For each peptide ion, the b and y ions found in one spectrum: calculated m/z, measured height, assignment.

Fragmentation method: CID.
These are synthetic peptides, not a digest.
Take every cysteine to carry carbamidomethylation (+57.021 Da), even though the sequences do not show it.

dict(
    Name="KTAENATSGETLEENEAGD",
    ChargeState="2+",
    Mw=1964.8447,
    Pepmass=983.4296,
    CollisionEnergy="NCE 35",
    mz=np.array([391.146, 430.230, 495.230, 505.189, 544.273, 602.296, 615.310, 634.231, 716.357, 731.339, 763.274, 788.360, 803.389, 852.882, 860.411, 876.358, 888.400, 916.911, 989.453, 1090.501, 1106.448, 1163.470, 1203.585, 1250.502, 1332.628, 1351.550, 1422.587, 1461.670, 1536.630, 1575.713, 1665.672, 1704.756, 1736.709, 1775.793, 1837.757]),
    intensity=np.array([3, 5, 1, 13, 4, 2, 24, 19, 46, 5, 47, 12, 36, 81, 12, 31, 58, 44, 11, 42, 6, 28, 100, 40, 62, 27, 6, 47, 8, 13, 4, 5, 3, 1, 1]),
    label=["y4", "b4", "b10 2+", "y5", "b5", "b12 2+", "b6", "y6", "b7", "b14 2+", "y7", "b15 2+", "b8", "b16 2+", "b9", "y8", "b17 2+", "b18 2+", "b10", "b11", "y10", "y11", "b12", "y12", "b13", "y13", "y14", "b14", "y15", "b15", "y16", "b16", "y17", "b17", "y18"]
)

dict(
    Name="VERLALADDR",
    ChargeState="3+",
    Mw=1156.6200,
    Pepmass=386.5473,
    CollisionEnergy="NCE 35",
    mz=np.array([175.119, 193.113, 203.090, 229.118, 238.609, 249.655, 285.174, 290.146, 295.151, 330.669, 341.716, 377.235, 387.211, 405.173, 434.748, 465.262, 476.210, 492.261, 498.303, 529.783, 569.341, 589.294, 660.331, 682.425, 753.462, 773.415]),
    intensity=np.array([6, 1, 1, 7, 21, 1, 18, 32, 33, 1, 37, 21, 1, 60, 14, 18, 100, 3, 7, 41, 48, 23, 1, 17, 1, 1]),
    label=["y1", "b3 2+", "y3 2+", "b2", "y4 2+", "b4 2+", "b5 2+", "y2", "y5 2+", "y6 2+", "b6 2+", "b7 2+", "y7 2+", "y3", "b8 2+", "y8 2+", "y4", "b9 2+", "b4", "y9 2+", "b5", "y5", "y6", "b6", "b7", "y7"]
)

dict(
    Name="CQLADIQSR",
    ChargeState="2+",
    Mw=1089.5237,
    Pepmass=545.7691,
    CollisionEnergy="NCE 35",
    mz=np.array([175.119, 252.150, 262.151, 289.096, 309.664, 345.182, 390.210, 402.181, 465.754, 473.218, 503.294, 588.245, 618.321, 689.358, 701.329, 802.442, 829.387, 916.419, 930.500]),
    intensity=np.array([1, 1, 9, 45, 1, 1, 20, 48, 1, 17, 30, 16, 48, 85, 7, 100, 5, 2, 1]),
    label=["y1", "y4 2+", "y2", "b2", "y5 2+", "y6 2+", "y3", "b3", "y8 2+", "b4", "y4", "b5", "y5", "y6", "b6", "y7", "b7", "b8", "y8"]
)

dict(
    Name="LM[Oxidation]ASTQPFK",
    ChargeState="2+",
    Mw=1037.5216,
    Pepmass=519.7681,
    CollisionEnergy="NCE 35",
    mz=np.array([147.113, 260.150, 261.127, 294.181, 332.164, 354.190, 391.234, 419.196, 463.226, 519.293, 620.340, 648.302, 707.372, 745.355, 778.409, 892.423, 925.445]),
    intensity=np.array([1, 15, 22, 2, 9, 1, 21, 4, 25, 1, 6, 8, 19, 2, 100, 7, 5]),
    label=["y1", "y4 2+", "b2", "y2", "b3", "y6 2+", "y3", "b4", "y8 2+", "y4", "y5", "b6", "y6", "b7", "y7", "b8", "y8"]
)

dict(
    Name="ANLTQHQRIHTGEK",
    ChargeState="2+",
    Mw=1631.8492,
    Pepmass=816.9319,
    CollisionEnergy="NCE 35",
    mz=np.array([276.155, 299.171, 333.177, 397.201, 400.219, 420.738, 434.225, 475.252, 528.278, 531.794, 553.297, 571.283, 600.323, 617.326, 650.847, 665.337, 667.850, 679.358, 684.367, 724.392, 743.879, 781.413, 793.395, 840.469, 949.496, 968.527, 1062.580, 1105.586, 1199.639, 1233.645, 1300.687, 1334.692, 1357.708]),
    intensity=np.array([1, 4, 5, 1, 3, 1, 18, 3, 1, 1, 14, 17, 16, 3, 7, 11, 17, 5, 10, 9, 100, 6, 13, 16, 18, 18, 34, 18, 41, 4, 4, 3, 3]),
    label=["y2", "b3", "y3", "b7 2+", "b4", "y7 2+", "y4", "b8 2+", "b5", "b9 2+", "y9 2+", "y5", "b10 2+", "y10 2+", "b11 2+", "b6", "y11 2+", "b12 2+", "y6", "y12 2+", "b13 2+", "y13 2+", "b7", "y7", "b8", "y8", "b9", "y9", "b10", "y10", "b11", "y11", "b12"]
)